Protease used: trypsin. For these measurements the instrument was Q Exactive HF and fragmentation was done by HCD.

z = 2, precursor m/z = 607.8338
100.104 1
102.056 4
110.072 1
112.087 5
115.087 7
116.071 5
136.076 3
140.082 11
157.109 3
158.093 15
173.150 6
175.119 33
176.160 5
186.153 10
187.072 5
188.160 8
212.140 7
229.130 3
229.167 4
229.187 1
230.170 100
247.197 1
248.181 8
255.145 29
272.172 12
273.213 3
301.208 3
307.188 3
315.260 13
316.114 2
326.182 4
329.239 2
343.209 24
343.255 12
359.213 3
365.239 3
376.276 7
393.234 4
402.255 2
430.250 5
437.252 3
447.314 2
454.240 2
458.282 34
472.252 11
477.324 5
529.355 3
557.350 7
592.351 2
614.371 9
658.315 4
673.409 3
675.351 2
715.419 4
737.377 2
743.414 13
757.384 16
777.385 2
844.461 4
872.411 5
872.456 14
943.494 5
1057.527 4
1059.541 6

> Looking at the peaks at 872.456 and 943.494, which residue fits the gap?
A difference of 71.038 is observed; it matches alanine (A), residue mass 71.037.

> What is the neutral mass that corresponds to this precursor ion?
1213.653 Da = 2 × (m/z − 1.00728).

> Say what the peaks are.
y1 175.12
y2 272.17
y3 343.21
y4 472.25
y6 658.32
y7 757.38
y8 872.41
b1 343.26
b2 458.28
b3 557.35
b4 614.37
b5 743.41
b6 872.46
b7 943.49
y1-H2O 157.11
y1-NH3 158.09
y2-NH3 255.15
y3-NH3 326.18
y4-H2O 454.24
a1 315.26
a3 529.36
a5 715.42
a6 844.46
int GE 187.07
int GEE 316.11
immonium E 102.06
immonium R-NH3 112.09
cleaved tag 230.17

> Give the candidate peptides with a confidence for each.
[+229.1629]-IDVGEEAPR (99%)